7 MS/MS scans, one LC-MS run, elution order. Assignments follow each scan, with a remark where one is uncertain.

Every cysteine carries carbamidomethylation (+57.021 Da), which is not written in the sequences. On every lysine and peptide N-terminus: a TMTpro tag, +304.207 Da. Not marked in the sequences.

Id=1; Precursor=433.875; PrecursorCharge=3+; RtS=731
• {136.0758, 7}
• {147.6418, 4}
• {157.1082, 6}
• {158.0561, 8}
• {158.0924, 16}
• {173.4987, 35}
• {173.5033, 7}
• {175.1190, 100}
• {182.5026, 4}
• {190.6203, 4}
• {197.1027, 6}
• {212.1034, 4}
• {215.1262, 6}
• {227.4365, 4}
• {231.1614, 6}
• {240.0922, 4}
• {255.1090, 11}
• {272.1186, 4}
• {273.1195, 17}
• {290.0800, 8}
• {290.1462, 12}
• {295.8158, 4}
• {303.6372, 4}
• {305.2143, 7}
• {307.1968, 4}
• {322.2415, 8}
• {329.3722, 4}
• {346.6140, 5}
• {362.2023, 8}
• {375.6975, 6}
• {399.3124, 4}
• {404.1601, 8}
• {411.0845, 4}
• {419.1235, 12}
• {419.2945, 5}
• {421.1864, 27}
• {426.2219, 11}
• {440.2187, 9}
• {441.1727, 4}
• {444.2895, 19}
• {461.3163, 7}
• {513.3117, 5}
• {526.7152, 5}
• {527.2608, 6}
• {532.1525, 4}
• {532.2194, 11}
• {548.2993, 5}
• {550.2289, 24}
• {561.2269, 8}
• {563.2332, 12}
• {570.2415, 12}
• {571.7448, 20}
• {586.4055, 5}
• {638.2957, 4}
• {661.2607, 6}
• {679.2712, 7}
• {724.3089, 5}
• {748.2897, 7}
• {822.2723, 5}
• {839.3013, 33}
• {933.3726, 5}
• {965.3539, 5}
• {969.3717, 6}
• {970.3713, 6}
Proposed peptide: RCEEMDR, probability 99%
Interpreted peaks: 175.1190 y1, 839.3013 y6, 421.1864 y3, 550.2289 y4, 273.1195 y2-NH3, 158.0924 y1-NH3, 290.1462 y2, 419.1235 CEE internal, 532.2194 y4-H2O, 440.2187 b4^2, 404.1601 y3-NH3, 290.0800 CE internal, 679.2712 y5, 305.2143 tag ion, 461.3163 b1, 661.2607 y5-H2O, 375.6975 b3^2, 231.1614 b1^2, 157.1082 y1-H2O, 822.2723 y6-NH3

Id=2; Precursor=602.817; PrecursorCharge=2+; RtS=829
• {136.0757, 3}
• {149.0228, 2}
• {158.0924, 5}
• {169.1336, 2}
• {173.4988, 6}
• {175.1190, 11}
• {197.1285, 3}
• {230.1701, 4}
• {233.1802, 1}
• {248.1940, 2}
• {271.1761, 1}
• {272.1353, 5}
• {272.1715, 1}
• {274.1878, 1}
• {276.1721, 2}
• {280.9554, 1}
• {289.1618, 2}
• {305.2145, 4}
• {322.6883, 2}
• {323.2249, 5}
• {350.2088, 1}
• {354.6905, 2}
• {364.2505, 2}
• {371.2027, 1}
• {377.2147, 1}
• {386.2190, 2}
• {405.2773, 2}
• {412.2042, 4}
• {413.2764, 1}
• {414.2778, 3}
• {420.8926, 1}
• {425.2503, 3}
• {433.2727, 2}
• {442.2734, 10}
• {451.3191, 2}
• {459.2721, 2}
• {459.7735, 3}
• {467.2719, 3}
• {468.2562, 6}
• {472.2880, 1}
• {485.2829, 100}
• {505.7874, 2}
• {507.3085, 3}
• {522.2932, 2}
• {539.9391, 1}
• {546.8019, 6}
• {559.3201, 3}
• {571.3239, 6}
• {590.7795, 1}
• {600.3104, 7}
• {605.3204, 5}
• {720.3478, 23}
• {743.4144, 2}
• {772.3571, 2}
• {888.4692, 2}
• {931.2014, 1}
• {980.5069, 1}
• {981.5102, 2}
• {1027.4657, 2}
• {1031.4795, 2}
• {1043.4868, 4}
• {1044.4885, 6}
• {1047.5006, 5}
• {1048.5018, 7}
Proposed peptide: QGDDPVGGR, probability 70%
Interpreted peaks: 485.2829 y5, 720.3478 b4, 175.1190 y1, 600.3104 y6, 468.2562 y5-NH3, 272.1353 y3-NH3, 605.3204 b3, 158.0924 y1-NH3, 305.2145 tag ion, 197.1285 PV internal, 289.1618 y3, 433.2727 b1, 169.1336 PV-CO internal, 772.3571 y8, 405.2773 a1, 472.2880 b2-H2O, 371.2027 y4-NH3

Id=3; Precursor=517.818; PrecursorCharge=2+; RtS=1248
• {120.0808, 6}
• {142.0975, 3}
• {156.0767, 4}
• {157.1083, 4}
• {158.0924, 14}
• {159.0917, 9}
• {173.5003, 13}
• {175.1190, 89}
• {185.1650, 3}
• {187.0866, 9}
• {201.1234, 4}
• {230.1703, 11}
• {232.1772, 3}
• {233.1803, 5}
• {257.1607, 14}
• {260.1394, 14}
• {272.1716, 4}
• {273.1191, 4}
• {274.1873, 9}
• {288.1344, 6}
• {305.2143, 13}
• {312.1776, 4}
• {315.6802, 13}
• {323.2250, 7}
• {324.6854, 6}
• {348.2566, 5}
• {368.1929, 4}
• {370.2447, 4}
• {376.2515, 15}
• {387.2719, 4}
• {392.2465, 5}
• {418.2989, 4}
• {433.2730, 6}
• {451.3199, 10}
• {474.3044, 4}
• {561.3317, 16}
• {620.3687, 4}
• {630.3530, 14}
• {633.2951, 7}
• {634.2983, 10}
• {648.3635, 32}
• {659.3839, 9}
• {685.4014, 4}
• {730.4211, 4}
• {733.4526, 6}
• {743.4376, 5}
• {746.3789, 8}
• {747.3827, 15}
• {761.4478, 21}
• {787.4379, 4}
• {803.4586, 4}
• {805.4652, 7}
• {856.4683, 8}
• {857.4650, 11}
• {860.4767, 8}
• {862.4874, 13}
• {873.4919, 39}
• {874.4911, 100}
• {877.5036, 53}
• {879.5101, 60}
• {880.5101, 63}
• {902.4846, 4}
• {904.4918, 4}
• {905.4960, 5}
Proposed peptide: AGQSLVR, probability 90%
Interpreted peaks: 175.1190 y1, 648.3635 b4, 761.4478 b5, 561.3317 b3, 376.2515 b1, 257.1607 y2-NH3, 158.0924 y1-NH3, 630.3530 b4-H2O, 305.2143 tag ion, 659.3839 y6, 274.1873 y2, 433.2730 b2, 733.4526 a5, 743.4376 b5-H2O, 348.2566 a1, 157.1083 y1-H2O, 370.2447 y3-NH3, 620.3687 a4, 273.1191 GQS internal, 474.3044 y4, 387.2719 y3

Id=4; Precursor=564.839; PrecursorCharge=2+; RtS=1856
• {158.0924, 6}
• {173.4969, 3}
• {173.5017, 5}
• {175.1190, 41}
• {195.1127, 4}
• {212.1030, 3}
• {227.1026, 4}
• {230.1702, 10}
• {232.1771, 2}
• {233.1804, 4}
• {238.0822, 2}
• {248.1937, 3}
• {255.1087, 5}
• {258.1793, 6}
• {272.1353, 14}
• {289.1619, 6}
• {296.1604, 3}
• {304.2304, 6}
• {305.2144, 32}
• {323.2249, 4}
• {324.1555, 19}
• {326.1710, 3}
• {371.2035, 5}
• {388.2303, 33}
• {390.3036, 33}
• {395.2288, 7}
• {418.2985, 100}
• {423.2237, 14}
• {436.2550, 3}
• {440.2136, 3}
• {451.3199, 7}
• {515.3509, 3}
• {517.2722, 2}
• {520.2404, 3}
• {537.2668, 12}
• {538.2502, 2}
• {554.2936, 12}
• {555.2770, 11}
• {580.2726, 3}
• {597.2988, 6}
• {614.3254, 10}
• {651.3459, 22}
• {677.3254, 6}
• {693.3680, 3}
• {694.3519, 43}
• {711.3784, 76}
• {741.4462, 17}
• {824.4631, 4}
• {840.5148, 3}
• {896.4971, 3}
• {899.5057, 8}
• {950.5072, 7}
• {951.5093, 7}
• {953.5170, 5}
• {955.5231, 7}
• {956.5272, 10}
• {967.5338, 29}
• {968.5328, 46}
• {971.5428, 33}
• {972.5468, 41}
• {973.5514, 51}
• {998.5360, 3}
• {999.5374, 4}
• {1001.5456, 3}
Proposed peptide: LPPEVNR, probability 95%
Interpreted peaks: 418.2985 b1, 711.3784 y6, 694.3519 y6-NH3, 175.1190 y1, 388.2303 y3, 390.3036 a1, 305.2144 tag ion, 324.1555 PPE internal, 741.4462 b4, 423.2237 PPEV internal, 272.1353 y2-NH3, 537.2668 PPEVN internal, 614.3254 y5, 158.0924 y1-NH3, 289.1619 y2, 597.2988 y5-NH3, 371.2035 y3-NH3, 195.1127 PP internal, 227.1026 PE internal, 326.1710 PEV internal, 515.3509 b2, 693.3680 y6-H2O, 440.2136 PEVN internal, 840.5148 b5, 517.2722 y4

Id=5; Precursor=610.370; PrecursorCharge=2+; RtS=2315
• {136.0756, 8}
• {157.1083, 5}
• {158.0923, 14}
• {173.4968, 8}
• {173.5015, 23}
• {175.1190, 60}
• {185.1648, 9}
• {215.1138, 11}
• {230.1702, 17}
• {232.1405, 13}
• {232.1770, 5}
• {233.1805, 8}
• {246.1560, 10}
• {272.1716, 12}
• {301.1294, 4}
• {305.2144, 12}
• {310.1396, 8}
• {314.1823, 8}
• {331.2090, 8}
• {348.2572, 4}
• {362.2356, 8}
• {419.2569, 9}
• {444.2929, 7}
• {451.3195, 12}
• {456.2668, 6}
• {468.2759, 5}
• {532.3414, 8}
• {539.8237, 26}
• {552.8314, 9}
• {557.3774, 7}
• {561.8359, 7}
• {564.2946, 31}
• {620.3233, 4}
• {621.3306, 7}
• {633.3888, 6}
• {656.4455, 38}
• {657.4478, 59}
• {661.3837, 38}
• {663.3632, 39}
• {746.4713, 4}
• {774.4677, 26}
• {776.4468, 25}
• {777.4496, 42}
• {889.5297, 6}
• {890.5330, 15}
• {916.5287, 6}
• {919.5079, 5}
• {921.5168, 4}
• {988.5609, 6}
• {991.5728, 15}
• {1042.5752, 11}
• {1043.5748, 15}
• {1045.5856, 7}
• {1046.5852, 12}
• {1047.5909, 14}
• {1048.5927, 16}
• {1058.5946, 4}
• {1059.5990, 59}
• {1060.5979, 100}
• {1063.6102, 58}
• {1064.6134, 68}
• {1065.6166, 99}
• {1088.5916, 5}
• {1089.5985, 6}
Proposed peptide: GSDVIIVGR, probability 99%
Interpreted peaks: 175.1190 y1, 663.3632 b4, 656.4455 y6, 564.2946 b3, 776.4468 b5, 158.0923 y1-NH3, 232.1405 y2, 305.2144 tag ion, 215.1138 y2-NH3, 314.1823 y3-NH3, 331.2090 y3, 362.2356 b1, 557.3774 y5, 444.2929 y4, 889.5297 b6, 157.1083 y1-H2O

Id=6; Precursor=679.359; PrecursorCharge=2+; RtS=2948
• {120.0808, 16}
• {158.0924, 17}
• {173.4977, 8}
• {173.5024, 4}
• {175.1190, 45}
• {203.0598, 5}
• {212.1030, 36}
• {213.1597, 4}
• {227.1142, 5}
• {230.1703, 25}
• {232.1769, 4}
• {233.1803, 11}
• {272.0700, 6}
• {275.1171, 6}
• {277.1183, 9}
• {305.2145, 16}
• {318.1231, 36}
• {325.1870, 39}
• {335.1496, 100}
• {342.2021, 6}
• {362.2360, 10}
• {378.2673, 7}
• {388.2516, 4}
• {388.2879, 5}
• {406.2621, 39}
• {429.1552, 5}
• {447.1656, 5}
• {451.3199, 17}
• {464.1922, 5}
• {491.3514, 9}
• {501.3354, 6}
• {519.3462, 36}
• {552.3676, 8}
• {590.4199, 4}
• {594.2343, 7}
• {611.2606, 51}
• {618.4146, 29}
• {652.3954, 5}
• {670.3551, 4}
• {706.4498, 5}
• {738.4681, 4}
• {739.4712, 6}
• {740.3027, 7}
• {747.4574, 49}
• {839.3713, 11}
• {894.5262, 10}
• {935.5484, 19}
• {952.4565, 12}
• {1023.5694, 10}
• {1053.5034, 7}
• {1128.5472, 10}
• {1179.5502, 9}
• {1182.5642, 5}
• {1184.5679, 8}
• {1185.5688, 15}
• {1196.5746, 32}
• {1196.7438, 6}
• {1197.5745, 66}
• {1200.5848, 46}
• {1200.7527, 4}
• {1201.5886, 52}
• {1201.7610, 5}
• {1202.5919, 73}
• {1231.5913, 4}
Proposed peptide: TIVEFECR, probability 99%
Interpreted peaks: 335.1496 y2, 611.2606 y4, 747.4574 b4, 175.1190 y1, 406.2621 b1, 318.1231 y2-NH3, 519.3462 b2, 618.4146 b3, 158.0924 y1-NH3, 305.2145 tag ion, 120.0808 Imm-F, 952.4565 y7, 839.3713 y6, 1023.5694 b6, 894.5262 b5, 491.3514 a2, 277.1183 EF internal, 594.2343 y4-NH3, 378.2673 a1, 740.3027 y5, 342.2021 IVE internal, 501.3354 b2-H2O, 447.1656 y3-NH3, 464.1922 y3, 670.3551 precursor-H2O^2, 590.4199 a3, 213.1597 IV internal

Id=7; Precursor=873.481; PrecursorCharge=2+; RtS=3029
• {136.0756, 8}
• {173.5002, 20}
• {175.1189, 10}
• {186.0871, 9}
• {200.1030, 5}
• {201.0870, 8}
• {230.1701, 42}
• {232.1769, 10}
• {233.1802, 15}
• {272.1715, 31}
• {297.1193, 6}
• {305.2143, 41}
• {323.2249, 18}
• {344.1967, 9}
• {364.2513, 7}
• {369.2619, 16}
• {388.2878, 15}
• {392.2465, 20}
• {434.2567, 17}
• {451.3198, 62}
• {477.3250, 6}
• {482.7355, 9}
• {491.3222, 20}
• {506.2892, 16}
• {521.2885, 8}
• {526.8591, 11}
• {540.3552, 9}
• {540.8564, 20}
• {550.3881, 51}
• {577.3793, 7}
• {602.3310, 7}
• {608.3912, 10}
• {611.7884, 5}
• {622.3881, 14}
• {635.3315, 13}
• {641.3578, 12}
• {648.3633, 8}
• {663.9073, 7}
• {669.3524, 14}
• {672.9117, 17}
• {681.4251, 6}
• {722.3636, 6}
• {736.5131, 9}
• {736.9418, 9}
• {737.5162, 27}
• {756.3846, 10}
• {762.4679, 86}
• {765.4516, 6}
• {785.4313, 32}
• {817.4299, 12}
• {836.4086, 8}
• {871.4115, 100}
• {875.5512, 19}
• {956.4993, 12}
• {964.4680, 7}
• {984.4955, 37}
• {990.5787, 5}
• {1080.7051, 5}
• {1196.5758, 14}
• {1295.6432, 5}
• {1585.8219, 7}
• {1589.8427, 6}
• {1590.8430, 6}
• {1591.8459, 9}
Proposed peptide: SNYSDIPDVK, probability 99%
Interpreted peaks: 871.4115 b5, 762.4679 y4, 451.3198 y1, 550.3881 y2, 305.2143 tag ion, 984.4955 b6, 392.2465 b1, 875.5512 y5, 506.2892 b2, 669.3524 b3, 1196.5758 b8, 641.3578 a3, 956.4993 a6, 756.3846 b4, 136.0756 Imm-Y, 364.2513 a1, 1295.6432 b9, 990.5787 y6

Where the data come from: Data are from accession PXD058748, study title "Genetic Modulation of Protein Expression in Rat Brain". This one is from Rattus norvegicus. Recorded for this sample: material: whole brain. Peptides were produced with trypsin as the protease. These are HCD spectra acquired on Orbitrap Fusion.